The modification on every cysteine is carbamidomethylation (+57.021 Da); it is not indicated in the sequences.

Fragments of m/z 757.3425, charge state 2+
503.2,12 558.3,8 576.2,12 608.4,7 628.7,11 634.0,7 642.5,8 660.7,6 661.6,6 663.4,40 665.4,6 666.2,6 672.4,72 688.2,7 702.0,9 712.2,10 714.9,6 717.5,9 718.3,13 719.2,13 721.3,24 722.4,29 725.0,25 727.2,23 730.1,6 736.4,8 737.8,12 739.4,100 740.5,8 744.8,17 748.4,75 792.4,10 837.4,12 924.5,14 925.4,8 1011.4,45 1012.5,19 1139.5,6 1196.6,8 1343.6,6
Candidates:
  AVFGQSSDGGDSATSK (confidence 99%)
Modified residues: none; Precursor mass error: +0.8 ppm; Share of listed intensity explained: 51%; Backbone bonds with an ion: 9 of 15; From protein: ArsA/GET3 Anion-transporting ATPase-like domain-containing protein (KP509_10G023800, A0A8T2U2Y5); Location: 286-301; Taxon: Ceratopteris richardii; Neutral mass: 1512.670 Da
Peak annotations: 503.2 [b5] | 608.4 [y6] | 663.4 [y14-H2O++] | 665.4 [y7] | 672.4 [y14++] | 722.4 [y8] | 748.4 [parent-H2O++] | 792.4 [b8] | 837.4 [y9] | 924.5 [y10] | 925.4 [y10 isotope] | 1011.4 [y11] | 1012.5 [y11 isotope] | 1139.5 [y12] | 1196.6 [y13] | 1343.6 [y14]

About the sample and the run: Organism of origin: Ceratopteris richardii. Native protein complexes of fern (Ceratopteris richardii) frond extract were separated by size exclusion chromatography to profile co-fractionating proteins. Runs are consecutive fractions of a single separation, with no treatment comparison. Recorded for this sample: run type: fraction series; material: frond extract; extract: native extract, size exclusion chromatography. The protein sample was treated with trypsin for digestion. Instrument of acquisition: Orbitrap Fusion. Low-resolution MS/MS; allow 0.5 m/z on fragment masses.